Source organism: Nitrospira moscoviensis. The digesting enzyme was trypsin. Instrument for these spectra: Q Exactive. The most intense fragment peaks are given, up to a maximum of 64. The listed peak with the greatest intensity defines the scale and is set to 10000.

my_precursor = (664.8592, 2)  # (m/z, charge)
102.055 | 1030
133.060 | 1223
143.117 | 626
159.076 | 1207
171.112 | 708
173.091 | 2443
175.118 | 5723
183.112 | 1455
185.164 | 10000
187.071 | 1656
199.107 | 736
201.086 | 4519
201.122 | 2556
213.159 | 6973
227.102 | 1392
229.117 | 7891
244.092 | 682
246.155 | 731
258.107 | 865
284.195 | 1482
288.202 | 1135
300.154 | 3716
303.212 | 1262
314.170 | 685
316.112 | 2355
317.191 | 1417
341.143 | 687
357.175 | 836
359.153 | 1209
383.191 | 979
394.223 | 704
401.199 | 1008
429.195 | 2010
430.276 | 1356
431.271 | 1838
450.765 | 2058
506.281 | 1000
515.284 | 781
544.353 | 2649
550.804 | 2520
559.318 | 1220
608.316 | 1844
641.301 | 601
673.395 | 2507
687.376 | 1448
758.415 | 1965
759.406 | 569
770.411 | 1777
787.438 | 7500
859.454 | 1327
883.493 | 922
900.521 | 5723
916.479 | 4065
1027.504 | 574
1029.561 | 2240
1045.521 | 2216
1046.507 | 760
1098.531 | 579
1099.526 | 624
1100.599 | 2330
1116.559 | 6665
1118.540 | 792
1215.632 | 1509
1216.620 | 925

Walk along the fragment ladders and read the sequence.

The uncharged mass of the precursor at m/z 664.8592 (2+) is 1327.704 Da.

y series (read from the C-terminus; start 19.018, water plus a proton):
y1 175.118: +156.100 = R
y2 246.155: +71.037 = A
y3 317.191: +71.036 = A
y4 430.276: +113.085 = L/I
y5 559.318: +129.042 = E
y6 687.376: +128.058 = Q
y7 758.415: +71.039 = A
y8 859.454: +101.039 = T
y9 916.479: +57.025 = G
y10 1045.521: +129.042 = E
y11 1116.559: +71.038 = A
y12 1215.632: +99.073 = V
MH+ minus the last y ion: 113.08 = L/I

b series, reading in from the N-terminus, initial value a proton (1.007):
b2 213.159: +212.152 = a mass that would fit L/I + V
b3 284.195: +71.036 = A

Match = IVAEGTAQEIAAR, mass (calc.) = 1327.710 Da. The masses do not tell L from I, so that choice is not read from the ladders.

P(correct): 0.99
What each peak is:
102.06  immonium E
175.12  y1
185.16  a2
213.16  b2
246.16  y2
258.11  AEG internal
284.20  b3
314.17  EIA internal
317.19  y3
357.18  VAEG internal
359.15  AEGT internal
430.28  y4
559.32  y5
608.32  y12^2
687.38  y6
758.42  y7
859.45  y8
916.48  y9
1027.50  y10-H2O
1045.52  y10
1099.53  y11-NH3
1116.56  y11
1215.63  y12
Probably mixed in: LDAELNELQKR [z=2] - b2 229.12, b3 300.15, y2 303.21, b4 429.20, y3 431.27, y4 544.35, y5 673.40, y6 787.44, y7 900.52, y8 1029.56, y9 1100.60